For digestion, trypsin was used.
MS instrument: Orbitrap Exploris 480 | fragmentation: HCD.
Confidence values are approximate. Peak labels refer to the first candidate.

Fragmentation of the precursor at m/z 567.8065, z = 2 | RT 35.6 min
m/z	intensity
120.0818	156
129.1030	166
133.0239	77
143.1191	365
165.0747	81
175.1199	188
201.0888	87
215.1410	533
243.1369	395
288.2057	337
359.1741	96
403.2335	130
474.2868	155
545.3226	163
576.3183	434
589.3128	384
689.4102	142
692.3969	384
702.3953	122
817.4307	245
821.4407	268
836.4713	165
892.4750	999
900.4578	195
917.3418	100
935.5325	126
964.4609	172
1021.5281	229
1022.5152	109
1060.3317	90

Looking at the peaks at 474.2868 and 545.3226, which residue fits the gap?
Delta = 71.0358; match: alanine (A) (residue mass 71.0371).

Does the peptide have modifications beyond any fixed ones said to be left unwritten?
No.

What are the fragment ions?
892.4750 [y7]; 215.1410 [a2]; 243.1369 [b2]; 692.3969 [y5]; 288.2057 [y2]; 821.4407 [y6]; 1021.5281 [y8]; 175.1199 [y1]; 545.3226 [y4]; 120.0818 [immonium F]; 474.2868 [y3]; 201.0888 [EA internal]

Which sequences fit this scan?
LEAEFAWLR - confident
Likely interfering peptide: GIM(+15.99)DIWDLR (2+, m/z 567.79): 403.2335 [y3]; 589.3128 [y4]; 702.3953 [y5]; 817.4307 [y6]; 964.4609 [y7]